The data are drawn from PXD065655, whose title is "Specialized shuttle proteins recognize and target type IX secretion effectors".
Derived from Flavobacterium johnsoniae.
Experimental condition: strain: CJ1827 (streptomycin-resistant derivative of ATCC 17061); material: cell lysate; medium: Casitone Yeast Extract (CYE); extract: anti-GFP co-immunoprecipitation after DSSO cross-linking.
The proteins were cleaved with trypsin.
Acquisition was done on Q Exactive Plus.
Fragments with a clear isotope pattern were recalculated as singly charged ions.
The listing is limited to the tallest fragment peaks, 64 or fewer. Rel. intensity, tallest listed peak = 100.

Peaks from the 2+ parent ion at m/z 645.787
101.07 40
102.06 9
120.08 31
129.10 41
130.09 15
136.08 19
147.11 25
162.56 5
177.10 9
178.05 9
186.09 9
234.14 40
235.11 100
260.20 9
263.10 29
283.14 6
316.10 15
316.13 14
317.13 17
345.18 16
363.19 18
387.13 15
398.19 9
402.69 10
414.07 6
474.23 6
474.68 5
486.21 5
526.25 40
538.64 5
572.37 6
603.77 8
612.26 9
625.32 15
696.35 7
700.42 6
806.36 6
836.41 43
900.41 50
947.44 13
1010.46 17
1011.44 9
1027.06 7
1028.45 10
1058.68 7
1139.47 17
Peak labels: y1 +K (147.11) | y2 +S (234.14) | y3 +E (363.19) | y4 +Y (526.25) | y5 +V (625.32) | y6 +A (696.35) | y8 +GM[Oxidation] (900.41) | b2 +DF (263.10) | y1-H2O (129.10) | y1-NH3 (130.09) | y3-H2O (345.18) | y8-CH4SO (836.41) | y9-H2O (1010.46) | y9-NH3 (1011.44) | a2 (235.11) | internal-QG (186.09) | immonium Q (101.07) | immonium E (102.06) | immonium F (120.08) | immonium Y (136.08)
Candidates, best first:
  DFQGM[Oxidation]AVYESK	99%
Formula: C56H83N13O20S | Monoisotopic mass: 1289.5598 Da | Cleavages seen: 8 of 10 | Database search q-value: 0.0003 | Neutral mass: 1289.559 Da | Order taken from the database: D1-F2, G4-M5